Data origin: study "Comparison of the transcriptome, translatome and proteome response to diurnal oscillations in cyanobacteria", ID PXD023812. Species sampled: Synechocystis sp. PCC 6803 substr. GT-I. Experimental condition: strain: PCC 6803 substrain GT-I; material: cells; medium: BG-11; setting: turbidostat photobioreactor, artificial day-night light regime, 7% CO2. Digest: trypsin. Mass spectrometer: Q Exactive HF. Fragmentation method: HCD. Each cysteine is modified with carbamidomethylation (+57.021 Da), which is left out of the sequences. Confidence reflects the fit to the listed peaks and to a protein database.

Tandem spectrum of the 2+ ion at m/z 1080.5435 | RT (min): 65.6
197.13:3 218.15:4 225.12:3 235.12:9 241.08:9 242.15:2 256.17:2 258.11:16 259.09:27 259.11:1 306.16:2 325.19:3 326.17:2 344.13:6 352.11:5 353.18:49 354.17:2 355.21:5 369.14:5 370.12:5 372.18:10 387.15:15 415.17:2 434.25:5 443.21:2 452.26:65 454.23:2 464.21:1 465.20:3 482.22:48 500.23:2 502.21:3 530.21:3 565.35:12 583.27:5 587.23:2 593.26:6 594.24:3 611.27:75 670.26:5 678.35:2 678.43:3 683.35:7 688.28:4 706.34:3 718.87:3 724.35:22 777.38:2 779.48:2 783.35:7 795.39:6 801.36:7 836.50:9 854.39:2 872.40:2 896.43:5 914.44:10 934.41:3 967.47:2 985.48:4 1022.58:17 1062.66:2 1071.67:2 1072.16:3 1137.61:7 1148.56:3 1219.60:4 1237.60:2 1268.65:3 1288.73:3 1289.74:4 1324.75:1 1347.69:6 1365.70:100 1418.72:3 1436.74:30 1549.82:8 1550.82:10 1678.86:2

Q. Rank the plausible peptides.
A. [Gln->pyro-Glu]-QLQEELAPMDWGTIIPHAK
Probability correct: 99%
Alternatives: none close

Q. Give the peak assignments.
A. 197.13 = a(2) | 218.15 = y(2) | 225.12 = b(2) | 235.12 = internal-PH | 241.08 = internal-EE-18 | 242.15 = internal-LQ | 258.11 = internal-QE | 259.09 = internal-EE | 306.16 = internal-PHA | 325.19 = a(3) | 344.13 = internal-PMD | 353.18 = b(3) | 354.17 = internal-EEL-18 | 355.21 = y(3) | 369.14 = internal-QEE-18 | 372.18 = internal-EEL | 387.15 = internal-QEE | 415.17 = internal-APMD | 434.25 = y(4)-18 | 443.21 = internal-EELA | 452.26 = y(4) | 454.23 = a(4) | 464.21 = b(4)-18 | 465.20 = b(4)-17 | 482.22 = b(4) | 500.23 = internal-LQEE | 530.21 = internal-PMDW | 565.35 = y(5) | 583.27 = a(5) | 587.23 = internal-PMDWG | 593.26 = b(5)-18 | 594.24 = b(5)-17 | 611.27 = b(5) | 678.43 = y(6) | 683.35 = y(12)^2 | 688.28 = internal-PMDWGT | 706.34 = b(6)-18 | 718.87 = y(13)^2 | 724.35 = b(6) | 777.38 = b(7)-18 | 779.48 = y(7) | 795.39 = b(7) | 836.50 = y(8) | 1022.58 = y(9) | 1137.61 = y(10) | 1268.65 = y(11) | 1347.69 = y(12)-18 | 1365.70 = y(12) | 1418.72 = y(13)-18 | 1436.74 = y(13) | 1549.82 = y(14) | 1550.82 = y(14)+i | 1678.86 = y(15)

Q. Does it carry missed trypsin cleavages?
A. Zero.